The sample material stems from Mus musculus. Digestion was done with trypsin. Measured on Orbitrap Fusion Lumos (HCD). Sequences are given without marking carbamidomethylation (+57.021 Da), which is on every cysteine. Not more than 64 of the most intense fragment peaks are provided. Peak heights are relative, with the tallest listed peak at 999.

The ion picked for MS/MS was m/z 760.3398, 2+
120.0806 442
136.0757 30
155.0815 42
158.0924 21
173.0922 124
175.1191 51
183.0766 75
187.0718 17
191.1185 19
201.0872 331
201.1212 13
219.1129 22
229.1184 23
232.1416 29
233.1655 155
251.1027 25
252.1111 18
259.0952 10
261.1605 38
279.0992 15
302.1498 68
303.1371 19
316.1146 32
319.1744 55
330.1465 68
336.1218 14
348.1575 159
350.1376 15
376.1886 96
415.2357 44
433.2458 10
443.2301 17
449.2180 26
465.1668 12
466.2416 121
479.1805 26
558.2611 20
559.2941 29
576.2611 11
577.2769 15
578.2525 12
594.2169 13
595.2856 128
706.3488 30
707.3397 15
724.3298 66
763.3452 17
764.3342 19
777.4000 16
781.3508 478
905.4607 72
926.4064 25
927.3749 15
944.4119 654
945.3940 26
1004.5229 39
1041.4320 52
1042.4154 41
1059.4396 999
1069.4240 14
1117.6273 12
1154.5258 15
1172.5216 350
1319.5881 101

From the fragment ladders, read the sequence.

Charge 2+ and m/z 760.3398 put the neutral mass of the precursor at 1518.665 Da.

The y ladder begins at 19.018 (water plus a proton) and is read from the C-terminus:
y1 175.1191: +156.1013 = R
y2 232.1416: +57.0225 = G
y3 319.1744: +87.0328 = S
y4 466.2416: +147.0672 = F
y5 595.2856: +129.0440 = E
y6 724.3298: +129.0442 = E
y7 781.3508: +57.0210 = G
y8 944.4119: +163.0611 = Y
y9 1059.4396: +115.0277 = D
y10 1172.5216: +113.0820 = L/I
y11 1319.5881: +147.0665 = F
Between the last y ion and the whole peptide (MH+): 200.08 = maybe A + E; order not shown

b series, reading in from the N-terminus, initial value a proton (1.007):
b2 201.0872: +200.0799 = maybe A + E; order not shown
b3 348.1575: +147.0703 = F
b5 576.2611: +228.1036 = maybe D + L/I, or E + V, or M + P, or N + N; order not shown

Partial sequence: <gap 200.0799>FLDYGEEFSGR. L is written for L/I.

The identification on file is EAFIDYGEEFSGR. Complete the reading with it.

200.0799 Da is EA, whose residues add up to 200.080.
Its calculated mass is 1518.663 Da, and the precursor gives 1518.665.

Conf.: very high, 99%
Fragment assignments:
120.0806: F immonium
136.0757: Y immonium
158.0924: y1-NH3
173.0922: a2
175.1191: y1
183.0766: b2-H2O
187.0718: GE internal
191.1185: AF-CO internal
201.0872: b2
219.1129: AF internal
229.1184: ID internal
232.1416: y2
233.1655: FI-CO internal
251.1027: DY-CO internal
259.0952: EE internal
261.1605: FI internal
279.0992: DY internal
302.1498: y3-NH3
316.1146: GEE internal
319.1744: y3
330.1465: b3-H2O
336.1218: DYG internal
348.1575: b3
350.1376: YGE internal
376.1886: FID internal
443.2301: b4-H2O
449.2180: y4-NH3
466.2416: y4
479.1805: YGEE internal
558.2611: b5-H2O
576.2611: b5
577.2769: y5-H2O
578.2525: y5-NH3
595.2856: y5
724.3298: y6
763.3452: y7-H2O
781.3508: y7
926.4064: y8-H2O
927.3749: y8-NH3
944.4119: y8
1041.4320: y9-H2O
1042.4154: y9-NH3
1059.4396: y9
1154.5258: y10-H2O
1172.5216: y10
1319.5881: y11